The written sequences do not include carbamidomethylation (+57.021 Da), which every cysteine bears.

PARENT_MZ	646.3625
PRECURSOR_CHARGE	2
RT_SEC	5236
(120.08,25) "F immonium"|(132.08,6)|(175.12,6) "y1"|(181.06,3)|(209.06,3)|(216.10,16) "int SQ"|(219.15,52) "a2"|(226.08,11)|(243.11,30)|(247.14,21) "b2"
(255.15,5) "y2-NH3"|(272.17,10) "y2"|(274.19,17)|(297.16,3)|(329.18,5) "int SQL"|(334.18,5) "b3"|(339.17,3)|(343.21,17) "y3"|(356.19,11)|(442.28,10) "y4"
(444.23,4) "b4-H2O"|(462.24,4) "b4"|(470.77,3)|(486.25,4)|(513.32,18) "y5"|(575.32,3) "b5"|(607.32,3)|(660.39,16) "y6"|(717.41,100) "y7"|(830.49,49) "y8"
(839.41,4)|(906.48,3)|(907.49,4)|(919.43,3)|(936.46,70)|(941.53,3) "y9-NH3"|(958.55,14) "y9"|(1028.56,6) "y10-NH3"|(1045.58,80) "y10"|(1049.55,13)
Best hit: FVSQLGFAVAPR
Confidence: 99%
Mods: none | Monoisotopic mass: 1290.7085 Da | Precursor mass error: +1.5 ppm | Backbone bonds with an ion: 10 of 11 | From protein: Probable poly(A) polymerase PcnA (Polynucleotide adenylyltransferase) (NTP polymerase) (RNA adenylating enzyme) (Poly(A) polymerase) (pcnA, L7N672) | Taxon: Mycobacterium tuberculosis | Order taken from the database: F1-V2
Apparently also in the isolation window: NQLPTMFADVR (2+), giving b2 243.11, y2 274.19, b3 356.19, y5 607.32, y7 839.41, y8 936.46, y9 1049.55

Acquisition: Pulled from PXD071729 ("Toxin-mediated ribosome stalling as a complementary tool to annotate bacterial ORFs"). Source species: Mycobacterium tuberculosis H37Rv. The protein sample was treated with trypsin for digestion. Which instrument? Orbitrap Eclipse.